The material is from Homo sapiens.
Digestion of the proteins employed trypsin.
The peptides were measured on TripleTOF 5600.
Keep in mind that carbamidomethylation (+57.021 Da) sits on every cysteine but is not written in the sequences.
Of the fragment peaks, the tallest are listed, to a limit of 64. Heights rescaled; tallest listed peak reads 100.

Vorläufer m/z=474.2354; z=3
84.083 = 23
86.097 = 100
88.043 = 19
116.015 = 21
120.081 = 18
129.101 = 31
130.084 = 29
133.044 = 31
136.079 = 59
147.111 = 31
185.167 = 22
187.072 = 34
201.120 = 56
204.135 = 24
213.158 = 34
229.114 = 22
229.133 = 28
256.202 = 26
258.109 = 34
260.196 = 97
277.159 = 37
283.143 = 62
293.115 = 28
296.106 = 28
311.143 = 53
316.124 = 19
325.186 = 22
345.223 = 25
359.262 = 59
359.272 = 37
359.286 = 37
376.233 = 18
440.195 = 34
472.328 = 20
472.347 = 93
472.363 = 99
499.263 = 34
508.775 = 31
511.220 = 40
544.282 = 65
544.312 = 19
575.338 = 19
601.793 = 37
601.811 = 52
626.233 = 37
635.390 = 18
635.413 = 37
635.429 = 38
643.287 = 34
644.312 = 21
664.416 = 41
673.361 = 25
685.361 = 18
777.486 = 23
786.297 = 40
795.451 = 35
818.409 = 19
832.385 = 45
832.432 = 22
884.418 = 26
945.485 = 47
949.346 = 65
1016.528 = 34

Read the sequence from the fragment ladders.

Converting the precursor at m/z 474.2354 (3+) to neutral mass gives 1419.684 Da.

y fragments, read from the C-terminus, starting with one water and one proton (19.018):
y1 147.111: +128.093 = K
y2 260.196: +113.085 = L/I
y3 359.262: +99.066 = V
y4 472.347: +113.085 = L/I
y5 635.413: +163.066 = Y
y6 795.451: +160.038 = C(+57.02)
Final y -> MH+: 625.24 = an open gap

Stepping through the b ions from the N-terminus, beginning from a proton (1.007):
b2 311.143: +310.136 = a gap, perhaps F + Y
b4 511.220: +200.077 = a gap, perhaps A + E
b5 626.233: +115.013 = D
b7 949.346: +323.113 = a gap, perhaps C(+57.02) + Y

Combined: [310.136][200.077]DCYLVLK. These steps give only the mass of each gap. Mass does not tell L from I, so L stands for either.

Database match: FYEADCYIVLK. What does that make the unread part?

The gap of 310.136 is FY, calculated 310.132.
The gap of 200.077 is EA, calculated 200.080.
Total: 1419.674 Da calculated, 1419.684 Da from the precursor.

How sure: 99%
Annotated peaks: 86.097 is immonium L/I; 120.081 is immonium F; 129.101 is y1-H2O; 130.084 is y1-NH3; 133.044 is immonium C(cam); 136.079 is immonium Y; 147.111 is y1; 260.196 is y2; 283.143 is a2; 311.143 is b2; 359.262 is y3; 472.347 is y4; 511.220 is b4; 626.233 is b5; 635.413 is y5; 795.451 is y6; 949.346 is b7